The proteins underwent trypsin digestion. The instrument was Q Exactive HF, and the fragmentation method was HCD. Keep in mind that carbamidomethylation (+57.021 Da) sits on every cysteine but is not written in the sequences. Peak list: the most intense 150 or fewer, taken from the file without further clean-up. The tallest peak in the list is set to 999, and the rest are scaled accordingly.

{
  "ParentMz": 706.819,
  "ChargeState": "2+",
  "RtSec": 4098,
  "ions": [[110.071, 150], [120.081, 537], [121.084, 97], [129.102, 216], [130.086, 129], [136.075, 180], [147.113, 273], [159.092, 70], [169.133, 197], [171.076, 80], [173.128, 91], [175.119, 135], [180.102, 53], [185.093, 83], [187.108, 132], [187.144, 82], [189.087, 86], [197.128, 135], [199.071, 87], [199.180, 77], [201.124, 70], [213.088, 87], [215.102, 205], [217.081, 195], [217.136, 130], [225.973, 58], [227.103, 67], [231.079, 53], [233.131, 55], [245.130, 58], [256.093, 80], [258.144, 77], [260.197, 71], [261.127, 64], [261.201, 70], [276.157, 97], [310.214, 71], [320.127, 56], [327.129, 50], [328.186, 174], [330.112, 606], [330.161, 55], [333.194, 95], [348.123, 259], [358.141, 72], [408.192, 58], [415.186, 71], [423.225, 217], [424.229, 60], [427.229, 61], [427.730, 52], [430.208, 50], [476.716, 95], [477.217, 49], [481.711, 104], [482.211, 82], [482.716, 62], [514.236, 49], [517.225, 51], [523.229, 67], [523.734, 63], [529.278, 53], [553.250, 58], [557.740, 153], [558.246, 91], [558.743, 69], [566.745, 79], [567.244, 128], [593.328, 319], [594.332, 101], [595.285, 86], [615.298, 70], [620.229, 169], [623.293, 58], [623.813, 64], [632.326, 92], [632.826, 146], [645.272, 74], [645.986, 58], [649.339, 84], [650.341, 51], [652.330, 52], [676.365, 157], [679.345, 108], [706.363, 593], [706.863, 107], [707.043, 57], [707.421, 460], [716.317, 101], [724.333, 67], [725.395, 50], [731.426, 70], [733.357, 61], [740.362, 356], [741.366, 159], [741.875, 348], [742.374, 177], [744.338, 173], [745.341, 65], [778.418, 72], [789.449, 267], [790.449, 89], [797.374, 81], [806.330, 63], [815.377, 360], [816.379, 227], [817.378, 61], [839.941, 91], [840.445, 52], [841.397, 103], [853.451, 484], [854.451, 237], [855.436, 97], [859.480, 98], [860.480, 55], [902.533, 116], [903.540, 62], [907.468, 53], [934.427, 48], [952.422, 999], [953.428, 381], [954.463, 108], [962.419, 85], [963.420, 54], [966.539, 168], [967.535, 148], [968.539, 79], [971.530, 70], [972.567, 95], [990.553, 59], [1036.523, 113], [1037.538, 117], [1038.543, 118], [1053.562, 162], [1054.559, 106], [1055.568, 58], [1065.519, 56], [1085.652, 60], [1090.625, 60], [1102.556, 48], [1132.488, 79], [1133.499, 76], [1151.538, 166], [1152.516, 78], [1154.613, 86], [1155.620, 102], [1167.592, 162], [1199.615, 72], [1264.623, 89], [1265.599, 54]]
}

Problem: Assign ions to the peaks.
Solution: 147.113 is y1, 333.194 is y2, 595.285 is y4, 724.333 is y5, 952.422 is y7, 476.716 is y7 2+, 1065.519 is y8, 217.081 is b2, 348.123 is b3, 129.102 is y1-H2O, 130.086 is y1-NH3, 430.208 is y3-H2O, 934.427 is y7-H2O, 199.071 is b2-H2O, 330.112 is b3-H2O, 189.087 is a2, 320.127 is a3, 358.141 is internal PME, 120.081 is imm. F, 159.092 is imm. W, 121.084 is imm. F 13C, 477.217 is y7 2+ 13C, 953.428 is y7 13C

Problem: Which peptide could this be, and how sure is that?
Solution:
* DTMIPMEFDWK - secure
Probably mixed in: VPSTETEAM(+15.99)TSLLM(+15.99)GLFEK (3+), giving 197.128 is b2, 276.157 is y2, 423.225 is y3, 593.328 is y5, 615.298 is b6, 740.362 is y6, 744.338 is b7, 815.377 is b8, 853.451 is y7, 962.419 is b9, 966.539 is y8, 1053.562 is y9, 1154.613 is y10